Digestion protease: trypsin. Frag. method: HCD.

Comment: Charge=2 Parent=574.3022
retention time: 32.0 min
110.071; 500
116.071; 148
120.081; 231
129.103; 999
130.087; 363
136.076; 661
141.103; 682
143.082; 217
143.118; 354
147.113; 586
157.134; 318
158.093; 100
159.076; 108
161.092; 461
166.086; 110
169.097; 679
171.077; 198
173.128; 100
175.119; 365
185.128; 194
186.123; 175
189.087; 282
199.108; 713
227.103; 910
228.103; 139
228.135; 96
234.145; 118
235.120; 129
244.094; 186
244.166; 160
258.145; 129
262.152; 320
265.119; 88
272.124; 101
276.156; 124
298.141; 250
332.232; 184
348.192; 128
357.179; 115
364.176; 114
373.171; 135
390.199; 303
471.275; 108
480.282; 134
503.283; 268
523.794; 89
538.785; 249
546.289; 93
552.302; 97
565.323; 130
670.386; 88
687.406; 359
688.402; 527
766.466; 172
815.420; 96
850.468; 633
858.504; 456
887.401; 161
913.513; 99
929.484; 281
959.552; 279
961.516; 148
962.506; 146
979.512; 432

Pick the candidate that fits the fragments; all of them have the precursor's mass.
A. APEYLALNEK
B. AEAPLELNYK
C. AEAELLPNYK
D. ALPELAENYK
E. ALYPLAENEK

A: APEYLALNEK. The b and y ion matches total 10 for A, 3 for B, 3 for C, 3 for D and 6 for E.

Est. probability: 0.99
Ions assigned:
129.10	y1-H2O
130.09	y1-NH3
136.08	imm. Y
141.10	a2
147.11	y1
169.10	b2
258.15	y2-H2O
276.16	y2
298.14	b3
348.19	int(YLA)
357.18	int(LNE)
373.17	y3-NH3
390.20	y3
503.28	y4
538.79	y9 2+
687.41	y6
850.47	y7
979.51	y8